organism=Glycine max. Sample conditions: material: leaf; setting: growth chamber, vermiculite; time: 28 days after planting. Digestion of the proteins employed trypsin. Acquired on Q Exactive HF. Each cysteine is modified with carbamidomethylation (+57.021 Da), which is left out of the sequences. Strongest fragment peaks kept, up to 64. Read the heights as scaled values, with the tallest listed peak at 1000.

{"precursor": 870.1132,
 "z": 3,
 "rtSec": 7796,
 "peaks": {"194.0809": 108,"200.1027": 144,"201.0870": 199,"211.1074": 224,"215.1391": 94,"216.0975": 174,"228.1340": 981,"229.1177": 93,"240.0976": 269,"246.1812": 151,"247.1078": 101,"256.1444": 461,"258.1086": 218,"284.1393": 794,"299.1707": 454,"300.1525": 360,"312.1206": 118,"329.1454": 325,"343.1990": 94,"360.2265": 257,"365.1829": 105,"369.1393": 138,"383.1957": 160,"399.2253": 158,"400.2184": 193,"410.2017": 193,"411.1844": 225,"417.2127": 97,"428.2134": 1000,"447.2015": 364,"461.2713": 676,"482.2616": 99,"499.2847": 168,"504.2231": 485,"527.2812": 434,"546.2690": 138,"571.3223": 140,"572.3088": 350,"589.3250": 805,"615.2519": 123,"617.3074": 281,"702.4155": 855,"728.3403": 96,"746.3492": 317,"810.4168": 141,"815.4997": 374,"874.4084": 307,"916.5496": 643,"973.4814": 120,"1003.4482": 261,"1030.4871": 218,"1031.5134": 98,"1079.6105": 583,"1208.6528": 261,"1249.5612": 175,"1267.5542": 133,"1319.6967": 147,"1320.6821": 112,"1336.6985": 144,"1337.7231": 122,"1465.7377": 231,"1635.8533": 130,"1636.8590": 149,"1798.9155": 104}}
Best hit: VQAEVPWYGIEQEYTLLQTNVK
Probability: 0.99
Close rivals: n/a
Formula: C120H182N28O37; Calculated monoisotopic mass: 2607.3221 Da; Mass error: -1.6 ppm; Cleavages seen: 18 of 21; Neutral mass: 2607.318 Da
Fragment assignments:
- y2, 246.1812
- y3, 360.2265
- y4, 461.2713
- y5, 589.3250
- y6, 702.4155
- y7, 815.4997
- y8, 916.5496
- y9, 1079.6105
- y10, 1208.6528
- y11, 1336.6985
- y12, 1465.7377
- y14, 1635.8533
- y15, 1798.9155
- b2, 228.1340
- b3, 299.1707
- b4, 428.2134
- b5, 527.2812
- b7, 810.4168
- b8, 973.4814
- b9, 1030.4871
- y3-NH3, 343.1990
- y5-H2O, 571.3223
- y5-NH3, 572.3088
- y11-NH3, 1319.6967
- b2-NH3, 211.1074
- b4-H2O, 410.2017
- b4-NH3, 411.1844
- a4, 400.2184
- a5, 499.2847
- QA internal, 200.1027
- AE internal, 201.0870
- TL internal, 215.1391
- TN internal, 216.0975
- EV internal, 229.1177
- EQ-H2O internal, 240.0976
- PW-CO internal, 256.1444
- EQ internal, 258.1086
- PW internal, 284.1393
- AEV internal, 300.1525
- QAE internal, 329.1454
- PWY internal, 447.2015
- PWYG internal, 504.2231
- VPWY internal, 546.2690
- PWYGI internal, 617.3074
- PWYGIE internal, 746.3492
- y14 isotope, 1636.8590